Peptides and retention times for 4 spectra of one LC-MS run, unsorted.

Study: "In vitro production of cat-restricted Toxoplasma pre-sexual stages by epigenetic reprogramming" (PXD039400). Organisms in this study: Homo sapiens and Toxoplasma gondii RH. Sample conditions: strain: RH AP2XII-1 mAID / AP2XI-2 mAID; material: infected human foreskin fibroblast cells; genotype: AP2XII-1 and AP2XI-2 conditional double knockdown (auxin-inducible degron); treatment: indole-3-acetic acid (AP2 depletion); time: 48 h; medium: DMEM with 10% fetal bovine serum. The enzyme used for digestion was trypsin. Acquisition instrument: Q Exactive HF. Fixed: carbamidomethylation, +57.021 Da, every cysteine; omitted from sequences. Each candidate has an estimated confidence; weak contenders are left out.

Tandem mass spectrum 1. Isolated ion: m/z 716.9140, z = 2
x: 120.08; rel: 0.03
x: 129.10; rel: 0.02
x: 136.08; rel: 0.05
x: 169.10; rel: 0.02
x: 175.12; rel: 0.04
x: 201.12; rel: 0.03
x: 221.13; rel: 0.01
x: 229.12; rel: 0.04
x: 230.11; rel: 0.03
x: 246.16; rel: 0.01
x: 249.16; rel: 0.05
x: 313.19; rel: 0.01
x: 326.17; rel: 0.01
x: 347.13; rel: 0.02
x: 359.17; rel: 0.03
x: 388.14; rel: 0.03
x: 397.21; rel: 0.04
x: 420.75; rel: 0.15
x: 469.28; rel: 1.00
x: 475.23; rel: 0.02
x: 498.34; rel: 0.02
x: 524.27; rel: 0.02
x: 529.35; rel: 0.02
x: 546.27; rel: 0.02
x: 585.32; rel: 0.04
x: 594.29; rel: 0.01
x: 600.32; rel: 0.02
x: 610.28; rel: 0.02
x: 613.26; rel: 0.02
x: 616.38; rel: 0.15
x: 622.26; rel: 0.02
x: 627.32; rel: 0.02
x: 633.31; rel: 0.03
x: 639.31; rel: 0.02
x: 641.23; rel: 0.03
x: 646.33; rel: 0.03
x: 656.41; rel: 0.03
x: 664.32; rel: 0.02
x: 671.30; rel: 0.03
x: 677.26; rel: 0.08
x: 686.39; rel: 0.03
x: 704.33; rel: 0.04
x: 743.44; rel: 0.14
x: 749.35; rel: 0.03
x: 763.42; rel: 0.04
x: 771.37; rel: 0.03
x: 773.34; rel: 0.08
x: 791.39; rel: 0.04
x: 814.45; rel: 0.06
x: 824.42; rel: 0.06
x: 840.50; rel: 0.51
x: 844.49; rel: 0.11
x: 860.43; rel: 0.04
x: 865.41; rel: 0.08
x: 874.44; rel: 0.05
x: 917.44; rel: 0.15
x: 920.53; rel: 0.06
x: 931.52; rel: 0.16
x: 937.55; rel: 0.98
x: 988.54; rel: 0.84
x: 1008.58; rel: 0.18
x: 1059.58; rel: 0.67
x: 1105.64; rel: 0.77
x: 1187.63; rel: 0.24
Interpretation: LDVPAPPSASPLLR - very strong
Assigned peaks:
x: 120.08; rel: 0.03; label: none
x: 129.10; rel: 0.02; label: none
x: 136.08; rel: 0.05; label: none
x: 169.10; rel: 0.02; label: int(PA)
x: 175.12; rel: 0.04; label: y1
x: 201.12; rel: 0.03; label: a2
x: 221.13; rel: 0.01; label: none
x: 229.12; rel: 0.04; label: b2
x: 230.11; rel: 0.03; label: none
x: 246.16; rel: 0.01; label: none
x: 249.16; rel: 0.05; label: none
x: 313.19; rel: 0.01; label: none
x: 326.17; rel: 0.01; label: none
x: 347.13; rel: 0.02; label: none
x: 359.17; rel: 0.03; label: none
x: 388.14; rel: 0.03; label: none
x: 397.21; rel: 0.04; label: none
x: 420.75; rel: 0.15; label: y8^2
x: 469.28; rel: 1.00; label: y9^2
x: 475.23; rel: 0.02; label: none
x: 498.34; rel: 0.02; label: y4
x: 524.27; rel: 0.02; label: none
x: 529.35; rel: 0.02; label: none
x: 546.27; rel: 0.02; label: none
x: 585.32; rel: 0.04; label: none
x: 594.29; rel: 0.01; label: none
x: 600.32; rel: 0.02; label: none
x: 610.28; rel: 0.02; label: none
x: 613.26; rel: 0.02; label: none
x: 616.38; rel: 0.15; label: none
x: 622.26; rel: 0.02; label: none
x: 627.32; rel: 0.02; label: none
x: 633.31; rel: 0.03; label: none
x: 639.31; rel: 0.02; label: none
x: 641.23; rel: 0.03; label: none
x: 646.33; rel: 0.03; label: none
x: 656.41; rel: 0.03; label: y6
x: 664.32; rel: 0.02; label: none
x: 671.30; rel: 0.03; label: none
x: 677.26; rel: 0.08; label: none
x: 686.39; rel: 0.03; label: none
x: 704.33; rel: 0.04; label: none
x: 743.44; rel: 0.14; label: y7
x: 749.35; rel: 0.03; label: none
x: 763.42; rel: 0.04; label: none
x: 771.37; rel: 0.03; label: none
x: 773.34; rel: 0.08; label: none
x: 791.39; rel: 0.04; label: none
x: 814.45; rel: 0.06; label: none
x: 824.42; rel: 0.06; label: none
x: 840.50; rel: 0.51; label: y8
x: 844.49; rel: 0.11; label: none
x: 860.43; rel: 0.04; label: none
x: 865.41; rel: 0.08; label: none
x: 874.44; rel: 0.05; label: none
x: 917.44; rel: 0.15; label: none
x: 920.53; rel: 0.06; label: y9-NH3
x: 931.52; rel: 0.16; label: none
x: 937.55; rel: 0.98; label: y9
x: 988.54; rel: 0.84; label: none
x: 1008.58; rel: 0.18; label: y10
x: 1059.58; rel: 0.67; label: none
x: 1105.64; rel: 0.77; label: y11
x: 1187.63; rel: 0.24; label: none
RT (min): 139.3

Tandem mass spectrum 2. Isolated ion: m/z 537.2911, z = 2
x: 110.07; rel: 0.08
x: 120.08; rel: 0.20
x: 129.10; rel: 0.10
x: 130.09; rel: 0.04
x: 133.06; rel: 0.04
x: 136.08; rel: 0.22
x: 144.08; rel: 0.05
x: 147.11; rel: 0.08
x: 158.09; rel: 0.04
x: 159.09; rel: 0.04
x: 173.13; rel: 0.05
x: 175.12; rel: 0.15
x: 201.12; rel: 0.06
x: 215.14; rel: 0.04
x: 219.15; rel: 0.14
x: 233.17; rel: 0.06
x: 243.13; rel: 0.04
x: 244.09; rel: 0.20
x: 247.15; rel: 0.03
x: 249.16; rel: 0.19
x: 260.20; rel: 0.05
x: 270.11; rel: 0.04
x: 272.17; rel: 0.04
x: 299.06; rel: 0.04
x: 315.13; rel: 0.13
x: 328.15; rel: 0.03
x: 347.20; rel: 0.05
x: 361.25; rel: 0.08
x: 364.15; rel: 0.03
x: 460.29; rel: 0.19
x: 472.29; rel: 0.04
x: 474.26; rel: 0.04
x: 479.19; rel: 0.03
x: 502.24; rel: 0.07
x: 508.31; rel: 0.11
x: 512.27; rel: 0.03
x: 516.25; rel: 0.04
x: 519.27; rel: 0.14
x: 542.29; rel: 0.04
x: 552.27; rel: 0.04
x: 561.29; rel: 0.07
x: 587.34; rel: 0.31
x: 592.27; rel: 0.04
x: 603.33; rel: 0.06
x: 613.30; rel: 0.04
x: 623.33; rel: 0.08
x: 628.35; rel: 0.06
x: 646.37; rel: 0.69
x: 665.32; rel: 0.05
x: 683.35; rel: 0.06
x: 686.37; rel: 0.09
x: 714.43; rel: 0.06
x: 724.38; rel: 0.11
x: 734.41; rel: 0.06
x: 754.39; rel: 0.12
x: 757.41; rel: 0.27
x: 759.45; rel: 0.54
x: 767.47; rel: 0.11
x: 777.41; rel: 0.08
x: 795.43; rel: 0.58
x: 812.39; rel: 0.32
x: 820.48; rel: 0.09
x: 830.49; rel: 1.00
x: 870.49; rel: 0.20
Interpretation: DQALWLTAR - very strong
Assigned peaks:
x: 110.07; rel: 0.08; label: none
x: 120.08; rel: 0.20; label: none
x: 129.10; rel: 0.10; label: none
x: 130.09; rel: 0.04; label: none
x: 133.06; rel: 0.04; label: none
x: 136.08; rel: 0.22; label: none
x: 144.08; rel: 0.05; label: none
x: 147.11; rel: 0.08; label: none
x: 158.09; rel: 0.04; label: y1-NH3
x: 159.09; rel: 0.04; label: imm(W)
x: 173.13; rel: 0.05; label: none
x: 175.12; rel: 0.15; label: y1
x: 201.12; rel: 0.06; label: none
x: 215.14; rel: 0.04; label: none
x: 219.15; rel: 0.14; label: none
x: 233.17; rel: 0.06; label: none
x: 243.13; rel: 0.04; label: none
x: 244.09; rel: 0.20; label: b2
x: 247.15; rel: 0.03; label: none
x: 249.16; rel: 0.19; label: none
x: 260.20; rel: 0.05; label: none
x: 270.11; rel: 0.04; label: none
x: 272.17; rel: 0.04; label: none
x: 299.06; rel: 0.04; label: none
x: 315.13; rel: 0.13; label: b3
x: 328.15; rel: 0.03; label: none
x: 347.20; rel: 0.05; label: y3
x: 361.25; rel: 0.08; label: none
x: 364.15; rel: 0.03; label: none
x: 460.29; rel: 0.19; label: y4
x: 472.29; rel: 0.04; label: none
x: 474.26; rel: 0.04; label: none
x: 479.19; rel: 0.03; label: none
x: 502.24; rel: 0.07; label: none
x: 508.31; rel: 0.11; label: none
x: 512.27; rel: 0.03; label: none
x: 516.25; rel: 0.04; label: none
x: 519.27; rel: 0.14; label: none
x: 542.29; rel: 0.04; label: none
x: 552.27; rel: 0.04; label: none
x: 561.29; rel: 0.07; label: none
x: 587.34; rel: 0.31; label: none
x: 592.27; rel: 0.04; label: none
x: 603.33; rel: 0.06; label: none
x: 613.30; rel: 0.04; label: none
x: 623.33; rel: 0.08; label: none
x: 628.35; rel: 0.06; label: none
x: 646.37; rel: 0.69; label: y5
x: 665.32; rel: 0.05; label: none
x: 683.35; rel: 0.06; label: none
x: 686.37; rel: 0.09; label: none
x: 714.43; rel: 0.06; label: none
x: 724.38; rel: 0.11; label: none
x: 734.41; rel: 0.06; label: none
x: 754.39; rel: 0.12; label: none
x: 757.41; rel: 0.27; label: none
x: 759.45; rel: 0.54; label: y6
x: 767.47; rel: 0.11; label: none
x: 777.41; rel: 0.08; label: none
x: 795.43; rel: 0.58; label: none
x: 812.39; rel: 0.32; label: none
x: 820.48; rel: 0.09; label: none
x: 830.49; rel: 1.00; label: y7
x: 870.49; rel: 0.20; label: none
RT (min): 101.8

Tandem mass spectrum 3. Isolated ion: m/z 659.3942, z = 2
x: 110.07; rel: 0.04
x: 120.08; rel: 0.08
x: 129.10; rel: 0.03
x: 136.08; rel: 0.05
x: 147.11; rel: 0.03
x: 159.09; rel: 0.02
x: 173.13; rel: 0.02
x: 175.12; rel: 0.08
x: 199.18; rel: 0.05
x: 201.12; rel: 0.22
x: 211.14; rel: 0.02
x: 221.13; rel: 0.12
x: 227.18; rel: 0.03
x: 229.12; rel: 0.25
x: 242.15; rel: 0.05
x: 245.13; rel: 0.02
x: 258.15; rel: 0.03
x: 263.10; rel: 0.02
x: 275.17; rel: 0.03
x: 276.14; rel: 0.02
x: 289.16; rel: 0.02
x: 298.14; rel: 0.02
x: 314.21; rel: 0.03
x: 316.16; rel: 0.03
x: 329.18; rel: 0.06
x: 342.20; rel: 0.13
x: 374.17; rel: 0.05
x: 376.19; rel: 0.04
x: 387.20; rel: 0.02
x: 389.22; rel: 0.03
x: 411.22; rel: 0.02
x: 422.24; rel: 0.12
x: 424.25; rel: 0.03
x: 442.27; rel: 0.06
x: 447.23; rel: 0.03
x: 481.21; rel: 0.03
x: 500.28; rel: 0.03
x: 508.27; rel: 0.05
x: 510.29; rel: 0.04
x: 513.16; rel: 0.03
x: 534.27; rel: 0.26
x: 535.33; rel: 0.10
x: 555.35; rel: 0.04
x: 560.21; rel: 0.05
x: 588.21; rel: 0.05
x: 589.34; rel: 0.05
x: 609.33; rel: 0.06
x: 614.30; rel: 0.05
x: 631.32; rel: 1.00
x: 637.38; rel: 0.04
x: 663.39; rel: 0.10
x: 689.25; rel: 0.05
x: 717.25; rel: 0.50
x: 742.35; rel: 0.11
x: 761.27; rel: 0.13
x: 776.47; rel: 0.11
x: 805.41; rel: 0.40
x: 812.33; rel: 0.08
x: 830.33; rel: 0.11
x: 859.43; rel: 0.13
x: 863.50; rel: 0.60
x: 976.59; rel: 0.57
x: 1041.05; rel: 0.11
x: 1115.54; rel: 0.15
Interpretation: DLLLSLQLFQK - very strong
Assigned peaks:
x: 110.07; rel: 0.04; label: none
x: 120.08; rel: 0.08; label: imm(F)
x: 129.10; rel: 0.03; label: y1-H2O
x: 136.08; rel: 0.05; label: none
x: 147.11; rel: 0.03; label: y1
x: 159.09; rel: 0.02; label: none
x: 173.13; rel: 0.02; label: none
x: 175.12; rel: 0.08; label: none
x: 199.18; rel: 0.05; label: none
x: 201.12; rel: 0.22; label: a2
x: 211.14; rel: 0.02; label: none
x: 221.13; rel: 0.12; label: none
x: 227.18; rel: 0.03; label: none
x: 229.12; rel: 0.25; label: b2
x: 242.15; rel: 0.05; label: none
x: 245.13; rel: 0.02; label: none
x: 258.15; rel: 0.03; label: y2-NH3
x: 263.10; rel: 0.02; label: none
x: 275.17; rel: 0.03; label: y2
x: 276.14; rel: 0.02; label: none
x: 289.16; rel: 0.02; label: none
x: 298.14; rel: 0.02; label: none
x: 314.21; rel: 0.03; label: a3
x: 316.16; rel: 0.03; label: none
x: 329.18; rel: 0.06; label: int(SLQ)
x: 342.20; rel: 0.13; label: b3
x: 374.17; rel: 0.05; label: none
x: 376.19; rel: 0.04; label: none
x: 387.20; rel: 0.02; label: none
x: 389.22; rel: 0.03; label: int(QLF)
x: 411.22; rel: 0.02; label: none
x: 422.24; rel: 0.12; label: y3
x: 424.25; rel: 0.03; label: none
x: 442.27; rel: 0.06; label: int(LSLQ)
x: 447.23; rel: 0.03; label: none
x: 481.21; rel: 0.03; label: none
x: 500.28; rel: 0.03; label: none
x: 508.27; rel: 0.05; label: none
x: 510.29; rel: 0.04; label: none
x: 513.16; rel: 0.03; label: none
x: 534.27; rel: 0.26; label: none
x: 535.33; rel: 0.10; label: y4
x: 555.35; rel: 0.04; label: none
x: 560.21; rel: 0.05; label: none
x: 588.21; rel: 0.05; label: none
x: 589.34; rel: 0.05; label: none
x: 609.33; rel: 0.06; label: none
x: 614.30; rel: 0.05; label: none
x: 631.32; rel: 1.00; label: none
x: 637.38; rel: 0.04; label: none
x: 663.39; rel: 0.10; label: y5
x: 689.25; rel: 0.05; label: none
x: 717.25; rel: 0.50; label: none
x: 742.35; rel: 0.11; label: none
x: 761.27; rel: 0.13; label: none
x: 776.47; rel: 0.11; label: y6
x: 805.41; rel: 0.40; label: none
x: 812.33; rel: 0.08; label: none
x: 830.33; rel: 0.11; label: none
x: 859.43; rel: 0.13; label: none
x: 863.50; rel: 0.60; label: y7
x: 976.59; rel: 0.57; label: y8
x: 1041.05; rel: 0.11; label: none
x: 1115.54; rel: 0.15; label: none
RT (min): 276.7

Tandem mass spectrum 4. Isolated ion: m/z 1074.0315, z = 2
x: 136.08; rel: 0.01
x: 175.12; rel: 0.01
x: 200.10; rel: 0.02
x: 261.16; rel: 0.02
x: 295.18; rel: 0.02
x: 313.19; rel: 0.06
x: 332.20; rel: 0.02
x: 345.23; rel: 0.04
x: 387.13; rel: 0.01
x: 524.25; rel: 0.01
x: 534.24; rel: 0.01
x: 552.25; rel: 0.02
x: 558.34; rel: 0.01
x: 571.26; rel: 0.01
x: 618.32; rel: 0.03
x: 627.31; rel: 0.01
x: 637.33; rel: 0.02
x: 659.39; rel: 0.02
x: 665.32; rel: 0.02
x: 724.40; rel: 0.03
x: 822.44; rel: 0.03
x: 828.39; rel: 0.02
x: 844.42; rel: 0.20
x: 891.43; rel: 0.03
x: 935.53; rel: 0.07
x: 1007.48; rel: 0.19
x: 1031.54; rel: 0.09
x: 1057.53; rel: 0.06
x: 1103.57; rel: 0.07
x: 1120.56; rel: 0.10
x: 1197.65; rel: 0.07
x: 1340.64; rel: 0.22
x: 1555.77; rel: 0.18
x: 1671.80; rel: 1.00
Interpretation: QALYPSFGYLYPEGTDGLR - very strong
Assigned peaks:
x: 136.08; rel: 0.01; label: imm(Y)
x: 175.12; rel: 0.01; label: y1
x: 200.10; rel: 0.02; label: b2
x: 261.16; rel: 0.02; label: none
x: 295.18; rel: 0.02; label: b3-H2O
x: 313.19; rel: 0.06; label: b3
x: 332.20; rel: 0.02; label: none
x: 345.23; rel: 0.04; label: y3
x: 387.13; rel: 0.01; label: none
x: 524.25; rel: 0.01; label: none
x: 534.24; rel: 0.01; label: none
x: 552.25; rel: 0.02; label: int(PSFGY)
x: 558.34; rel: 0.01; label: none
x: 571.26; rel: 0.01; label: none
x: 618.32; rel: 0.03; label: y6
x: 627.31; rel: 0.01; label: none
x: 637.33; rel: 0.02; label: none
x: 659.39; rel: 0.02; label: none
x: 665.32; rel: 0.02; label: none
x: 724.40; rel: 0.03; label: none
x: 822.44; rel: 0.03; label: none
x: 828.39; rel: 0.02; label: none
x: 844.42; rel: 0.20; label: y8
x: 891.43; rel: 0.03; label: none
x: 935.53; rel: 0.07; label: none
x: 1007.48; rel: 0.19; label: y9
x: 1031.54; rel: 0.09; label: none
x: 1057.53; rel: 0.06; label: none
x: 1103.57; rel: 0.07; label: none
x: 1120.56; rel: 0.10; label: none
x: 1197.65; rel: 0.07; label: none
x: 1340.64; rel: 0.22; label: y12
x: 1555.77; rel: 0.18; label: none
x: 1671.80; rel: 1.00; label: y15
RT (min): 214.7